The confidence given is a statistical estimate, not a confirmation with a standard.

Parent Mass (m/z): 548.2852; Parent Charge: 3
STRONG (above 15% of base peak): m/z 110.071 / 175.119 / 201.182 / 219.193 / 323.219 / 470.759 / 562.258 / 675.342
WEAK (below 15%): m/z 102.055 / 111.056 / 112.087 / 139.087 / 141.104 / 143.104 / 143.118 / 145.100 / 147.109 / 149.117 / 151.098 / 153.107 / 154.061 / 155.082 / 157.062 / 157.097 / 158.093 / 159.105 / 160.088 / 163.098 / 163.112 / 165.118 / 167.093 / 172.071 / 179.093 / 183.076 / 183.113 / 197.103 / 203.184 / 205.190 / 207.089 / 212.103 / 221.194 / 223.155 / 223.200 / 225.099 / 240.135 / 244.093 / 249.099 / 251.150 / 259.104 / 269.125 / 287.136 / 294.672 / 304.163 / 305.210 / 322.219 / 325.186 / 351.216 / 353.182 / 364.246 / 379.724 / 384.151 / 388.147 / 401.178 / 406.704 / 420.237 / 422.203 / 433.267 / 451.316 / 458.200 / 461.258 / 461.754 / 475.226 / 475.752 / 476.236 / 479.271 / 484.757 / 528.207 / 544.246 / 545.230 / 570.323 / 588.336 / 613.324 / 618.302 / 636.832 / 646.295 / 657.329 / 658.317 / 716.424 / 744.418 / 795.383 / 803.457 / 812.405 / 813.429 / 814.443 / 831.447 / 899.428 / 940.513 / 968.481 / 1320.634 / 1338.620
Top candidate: (+304.21)-Q(-17.03)AGLSSHLSGNER - tentative, 45%
Explained peaks: y(1) at 175.119, y(2) at 304.163, y(4) at 475.226, y(5) at 562.258, y(6) at 675.342, y(7) at 812.405, y(7)^2 at 406.704, y(8) at 899.428, b(5) at 744.418, b(6) at 831.447, b(7)^2 at 484.757, b(10)^2 at 613.324, y(1)-NH3 at 158.093, y(2)-NH3 at 287.136, y(3)-NH3 at 401.178, y(4)-NH3 at 458.200, y(5)-H2O at 544.246, y(5)-NH3 at 545.230, y(6)-H2O at 657.329, y(6)-NH3 at 658.317, y(7)-NH3 at 795.383, b(6)-H2O at 813.429, b(7)-H2O^2 at 475.752, a(5) at 716.424, a(6) at 803.457, internal GN at 172.071, internal SH-CO at 197.103, internal SH-H2O at 207.089, internal HL-CO at 223.155, internal SH at 225.099, internal NE at 244.093, internal HL at 251.150, internal SGN at 259.104, internal SGNE at 388.147, Imm-E at 102.055, Imm-H at 110.071, Imm-R-NH3 at 112.087, cleaved tag at 305.210

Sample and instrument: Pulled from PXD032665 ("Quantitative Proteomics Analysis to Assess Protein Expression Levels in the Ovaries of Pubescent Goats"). The biological source of the sample is Capra hircus. The study compares ovarian protein abundance between prepubertal and pubertal goats of an indigenous breed to find proteins linked to puberty onset. Left ovaries from three prepubertal and three pubertal goats were labelled with iTRAQ, pooled and analysed together by LC-MS/MS. Conditions of this sample: strain: Anhui white goat; material: ovary; itraq mix: prepubertal and pubertal ovaries. The digestion used trypsin. Acquisition was done on Q Exactive HF.